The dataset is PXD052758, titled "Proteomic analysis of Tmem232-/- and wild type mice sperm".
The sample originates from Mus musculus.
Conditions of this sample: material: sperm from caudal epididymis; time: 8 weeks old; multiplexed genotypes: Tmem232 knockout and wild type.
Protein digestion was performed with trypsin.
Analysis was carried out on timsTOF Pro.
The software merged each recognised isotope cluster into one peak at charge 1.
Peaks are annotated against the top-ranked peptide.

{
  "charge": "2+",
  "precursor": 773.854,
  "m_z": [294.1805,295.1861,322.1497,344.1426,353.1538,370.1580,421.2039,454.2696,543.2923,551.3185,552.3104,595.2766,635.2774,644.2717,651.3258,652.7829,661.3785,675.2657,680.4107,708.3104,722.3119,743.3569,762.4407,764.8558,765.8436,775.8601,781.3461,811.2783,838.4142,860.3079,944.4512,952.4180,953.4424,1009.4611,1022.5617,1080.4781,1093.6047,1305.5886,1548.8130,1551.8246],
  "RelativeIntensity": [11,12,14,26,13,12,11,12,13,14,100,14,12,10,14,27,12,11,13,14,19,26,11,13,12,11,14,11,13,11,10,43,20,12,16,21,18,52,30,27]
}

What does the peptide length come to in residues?
It has 13 residues.

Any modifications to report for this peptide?
No.

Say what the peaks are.
y2	294.1805
y5	651.3258
y8	952.4180
y9	1080.4781
y11 2+	652.7829
b5	595.2766
b7	781.3461
b9	1009.4611
y11-NH3 2+	644.2717
y12-H2O 2+	708.3104
precursor-H2O 2+	764.8558
SHQ internal	353.1538

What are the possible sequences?
* LESHQDADIEDFK	99%

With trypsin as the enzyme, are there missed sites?
There are none.

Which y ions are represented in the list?
y2, y5, y8, y9 and y11.